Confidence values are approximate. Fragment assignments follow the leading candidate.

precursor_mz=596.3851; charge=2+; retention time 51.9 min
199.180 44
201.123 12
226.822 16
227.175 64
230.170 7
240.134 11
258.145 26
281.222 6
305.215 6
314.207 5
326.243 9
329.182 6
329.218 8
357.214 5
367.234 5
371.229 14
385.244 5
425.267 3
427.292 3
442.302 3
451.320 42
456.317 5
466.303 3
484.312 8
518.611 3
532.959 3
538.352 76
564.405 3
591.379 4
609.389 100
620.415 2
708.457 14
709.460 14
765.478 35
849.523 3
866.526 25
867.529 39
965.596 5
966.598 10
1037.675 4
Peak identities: 199.180 -> a2, 201.123 -> internal-VT, 227.175 -> b2, 240.134 -> internal-VTG-18, 258.145 -> internal-VTG, 305.215 -> cleaved tag, 314.207 -> internal-LVT, 326.243 -> b3, 329.182 -> internal-TGVA, 357.214 -> internal-VTGV, 371.229 -> internal-LVTG, 427.292 -> b4, 451.320 -> y1, 456.317 -> a5, 466.303 -> b5-18, 484.312 -> b5, 538.352 -> y2, 591.379 -> y3-18, 609.389 -> y3, 708.457 -> y4, 765.478 -> y5, 866.526 -> y6, 965.596 -> y7
Peptide: ILVTGVASK[TMTpro]
Reliability: 99%
Mods: a TMTpro tag on K9
Mass error: -0.2 ppm
Intensity explained: 79%
Backbone bonds with an ion: 7 of 8
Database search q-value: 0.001
Neutral mass: 1190.756 Da
Order not fixed by the main ion series: none

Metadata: Digestion was done with trypsin. Mass spectrometer: Orbitrap Fusion Lumos.